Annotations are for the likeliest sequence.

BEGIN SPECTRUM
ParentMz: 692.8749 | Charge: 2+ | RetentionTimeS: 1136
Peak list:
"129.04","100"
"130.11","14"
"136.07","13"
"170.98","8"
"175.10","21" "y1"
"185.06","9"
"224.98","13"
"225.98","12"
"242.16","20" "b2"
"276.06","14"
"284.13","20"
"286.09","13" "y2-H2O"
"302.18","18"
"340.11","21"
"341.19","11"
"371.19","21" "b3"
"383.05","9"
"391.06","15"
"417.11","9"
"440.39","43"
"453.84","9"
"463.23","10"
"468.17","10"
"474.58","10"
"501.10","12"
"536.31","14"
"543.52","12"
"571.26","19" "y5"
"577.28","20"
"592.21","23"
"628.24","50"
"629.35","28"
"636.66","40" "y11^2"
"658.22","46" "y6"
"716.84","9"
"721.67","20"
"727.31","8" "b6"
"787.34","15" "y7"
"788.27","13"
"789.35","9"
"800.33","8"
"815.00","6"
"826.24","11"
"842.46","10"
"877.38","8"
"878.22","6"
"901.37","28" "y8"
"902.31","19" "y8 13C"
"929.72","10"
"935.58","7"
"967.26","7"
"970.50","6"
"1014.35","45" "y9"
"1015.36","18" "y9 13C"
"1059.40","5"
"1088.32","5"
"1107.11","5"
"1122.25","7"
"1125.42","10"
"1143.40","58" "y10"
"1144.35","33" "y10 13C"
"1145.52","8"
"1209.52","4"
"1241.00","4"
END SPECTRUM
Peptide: LKELNESAPVER (very high, 99%)
Precursor error: -0.4 ppm
Cleavages seen: 8 of 11
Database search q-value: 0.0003
Precursor neutral mass: 1383.735 Da

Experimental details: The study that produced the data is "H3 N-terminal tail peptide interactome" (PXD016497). Species sampled: Xenopus laevis. Sample details: material: egg extract; extract: biotinylated H3.3 N-terminal tail peptide pull-down, streptavidin beads. Proteins were digested with trypsin. Instrument: Orbitrap Fusion; fragmentation: HCD. MS2 resolution: low (0.5 m/z tolerance).